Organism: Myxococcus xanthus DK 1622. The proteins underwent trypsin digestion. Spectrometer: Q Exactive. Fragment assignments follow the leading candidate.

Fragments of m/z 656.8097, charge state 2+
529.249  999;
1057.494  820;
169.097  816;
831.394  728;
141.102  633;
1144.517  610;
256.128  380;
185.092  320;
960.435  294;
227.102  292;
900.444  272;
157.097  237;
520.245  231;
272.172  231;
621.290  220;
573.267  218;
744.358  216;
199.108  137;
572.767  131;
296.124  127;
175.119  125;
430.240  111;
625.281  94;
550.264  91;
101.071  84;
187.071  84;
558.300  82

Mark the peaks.
175.119: y_1 +R
272.172: y_2 +P
430.240: y_4 +SA
558.300: y_5 +Q
744.358: y_7 +GE
831.394: y_8 +S
960.435: y_9 +E
1057.494: y_10 +P
529.249: y_10++
1144.517: y_11 +S
572.767: y_11++
621.290: y_12++ +P
169.097: b_2 +AP
256.128: b_3 +S
520.245: y_10-H2O++
141.102: a_2
157.097: int(PS-CO)
185.092: int(PS)
187.071: int(GE)
199.108: int(PE-CO)
227.102: int(PE)
101.071: imm Q

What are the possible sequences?
APSPESGEQSAPR
Conf.: confident

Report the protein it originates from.
Lipoprotein (MXAN_1435, Q1DCD1), residues 186 to 198.